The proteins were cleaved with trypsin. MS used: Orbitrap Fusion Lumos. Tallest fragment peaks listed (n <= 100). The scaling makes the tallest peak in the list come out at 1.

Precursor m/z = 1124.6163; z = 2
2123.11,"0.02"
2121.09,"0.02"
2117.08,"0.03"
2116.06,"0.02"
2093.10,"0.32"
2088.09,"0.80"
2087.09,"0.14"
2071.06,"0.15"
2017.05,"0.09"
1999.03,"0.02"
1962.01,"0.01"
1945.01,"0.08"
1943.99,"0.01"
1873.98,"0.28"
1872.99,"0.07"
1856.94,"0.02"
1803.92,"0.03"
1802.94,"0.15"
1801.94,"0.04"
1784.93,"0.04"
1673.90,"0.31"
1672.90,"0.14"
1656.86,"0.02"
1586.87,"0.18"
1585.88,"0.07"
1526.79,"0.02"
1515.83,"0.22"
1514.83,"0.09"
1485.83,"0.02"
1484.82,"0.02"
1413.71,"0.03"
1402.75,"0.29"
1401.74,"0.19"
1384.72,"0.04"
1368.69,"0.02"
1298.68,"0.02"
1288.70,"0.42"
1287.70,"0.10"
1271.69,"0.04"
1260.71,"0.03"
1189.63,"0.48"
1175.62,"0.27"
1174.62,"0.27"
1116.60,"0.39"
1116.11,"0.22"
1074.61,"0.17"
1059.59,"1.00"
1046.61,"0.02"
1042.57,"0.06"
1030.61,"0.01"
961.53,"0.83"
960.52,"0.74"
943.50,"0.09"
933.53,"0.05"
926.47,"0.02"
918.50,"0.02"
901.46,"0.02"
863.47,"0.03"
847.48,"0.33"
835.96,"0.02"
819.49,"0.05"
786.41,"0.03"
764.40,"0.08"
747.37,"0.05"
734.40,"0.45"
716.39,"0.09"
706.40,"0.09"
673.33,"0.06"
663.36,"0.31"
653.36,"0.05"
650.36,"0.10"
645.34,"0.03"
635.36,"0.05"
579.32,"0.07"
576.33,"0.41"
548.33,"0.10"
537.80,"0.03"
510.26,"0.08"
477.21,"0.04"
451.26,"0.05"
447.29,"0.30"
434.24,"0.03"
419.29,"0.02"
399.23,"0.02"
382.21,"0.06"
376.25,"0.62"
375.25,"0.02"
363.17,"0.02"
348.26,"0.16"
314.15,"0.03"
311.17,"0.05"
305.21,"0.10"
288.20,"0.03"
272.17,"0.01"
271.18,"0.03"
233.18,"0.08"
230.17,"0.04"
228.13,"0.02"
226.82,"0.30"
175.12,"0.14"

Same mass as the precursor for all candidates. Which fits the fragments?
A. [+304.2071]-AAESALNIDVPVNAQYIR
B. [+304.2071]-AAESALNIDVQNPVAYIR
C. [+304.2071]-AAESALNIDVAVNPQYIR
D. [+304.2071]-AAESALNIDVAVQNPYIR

Choice A ([+304.2071]-AAESALNIDVPVNAQYIR).

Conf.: very strong, 99%
Peaks accounted for: 175.12 (y1); 228.13 (int. LN); 271.18 (y2-NH3); 288.20 (y2); 305.21 (intact tag); 311.17 (int. PVN); 314.15 (int. NAQ); 348.26 (a1); 363.17 (int. AQY); 376.25 (b1); 382.21 (int. PVNA); 419.29 (a2); 434.24 (y3-NH3); 447.29 (b2); 451.26 (y3); 477.21 (int. NAQY); 510.26 (int. PVNAQ); 548.33 (a3); 576.33 (b3); 579.32 (y4); 635.36 (a4); 645.34 (b4-H2O); 650.36 (y5); 663.36 (b4); 673.33 (int. PVNAQY); 706.40 (a5); 716.39 (b5-H2O); 734.40 (b5); 747.37 (y6-NH3); 764.40 (y6); 819.49 (a6); 847.48 (b6); 863.47 (y7); 933.53 (a7); 960.52 (y8); 961.53 (b7); 1042.57 (y9-NH3); 1046.61 (a8); 1059.59 (y9); 1074.61 (b8); 1116.11 (precursor-NH3++); 1116.60 (precursor-NH3++ isotope); 1174.62 (y10); 1175.62 (y10 isotope); 1189.63 (b9); 1260.71 (a10); 1271.69 (b10-NH3); 1287.70 (y11); 1288.70 (b10); 1384.72 (y12-NH3); 1401.74 (y12); 1402.75 (y12 isotope); 1484.82 (b12); 1485.83 (b12 isotope); 1514.83 (y13); 1585.88 (y14); 1672.90 (y15); 1801.94 (y16); 1872.99 (y17); 1943.99 (b16-NH3)